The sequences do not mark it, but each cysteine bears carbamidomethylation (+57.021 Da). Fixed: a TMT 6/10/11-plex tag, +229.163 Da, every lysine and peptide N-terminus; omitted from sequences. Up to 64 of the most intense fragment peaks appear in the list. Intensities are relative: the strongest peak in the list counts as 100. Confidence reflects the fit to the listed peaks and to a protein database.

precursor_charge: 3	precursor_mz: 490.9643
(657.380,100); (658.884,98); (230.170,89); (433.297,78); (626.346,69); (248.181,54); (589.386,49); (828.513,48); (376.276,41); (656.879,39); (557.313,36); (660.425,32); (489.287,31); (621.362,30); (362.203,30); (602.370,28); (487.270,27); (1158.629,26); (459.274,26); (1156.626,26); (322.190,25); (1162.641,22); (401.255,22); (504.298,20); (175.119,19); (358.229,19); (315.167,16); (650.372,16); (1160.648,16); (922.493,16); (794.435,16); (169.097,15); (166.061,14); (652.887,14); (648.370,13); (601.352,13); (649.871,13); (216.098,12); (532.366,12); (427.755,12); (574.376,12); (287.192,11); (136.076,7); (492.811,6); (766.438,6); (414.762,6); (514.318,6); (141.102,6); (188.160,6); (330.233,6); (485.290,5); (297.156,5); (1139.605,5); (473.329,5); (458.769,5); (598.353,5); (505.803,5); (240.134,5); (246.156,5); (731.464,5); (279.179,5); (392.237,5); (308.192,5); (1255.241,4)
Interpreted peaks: {"376.28": "y1 +K", "433.30": "y2 +G", "532.37": "y3 +V", "589.39": "y4 +G", "660.43": "y5 +A", "731.46": "y6 +A", "828.51": "y7 +P", "414.76": "y7++", "492.81": "y8++ +R", "287.19": "b1 +G", "358.23": "b2 +A", "487.27": "b3 +E", "322.19": "b4++ +R", "626.35": "b4-NH3", "362.20": "b5-NH3++", "794.44": "b6-NH3", "922.49": "b8-NH3", "330.23": "a2", "459.27": "a3", "485.29": "precursor-NH3+++", "240.13": "internal-PAA", "297.16": "internal-PAAG", "230.17": "intact tag"}
Proposed peptide: GAERPAAGVGK
Probability correct: 99%
Modified residues: only the fixed ones
Mass error: -0.6 ppm
Intensity explained: 44%
Bonds covered: 10 of 10
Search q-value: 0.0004
Protein: Microtubule-associated serine/threonine-protein kinase 4 (MAST4, O15021)
Residues: 2402-2412
Species: Homo sapiens
Observed mass: 1469.871 Da
Order not shown by the fragments: none

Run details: Sample source (organism): Homo sapiens. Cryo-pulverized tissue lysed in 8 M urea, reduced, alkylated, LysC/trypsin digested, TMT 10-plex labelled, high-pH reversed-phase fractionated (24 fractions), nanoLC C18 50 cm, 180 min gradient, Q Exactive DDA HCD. The digestion used trypsin. The measurements used Q Exactive as the mass spectrometer and HCD for fragmentation.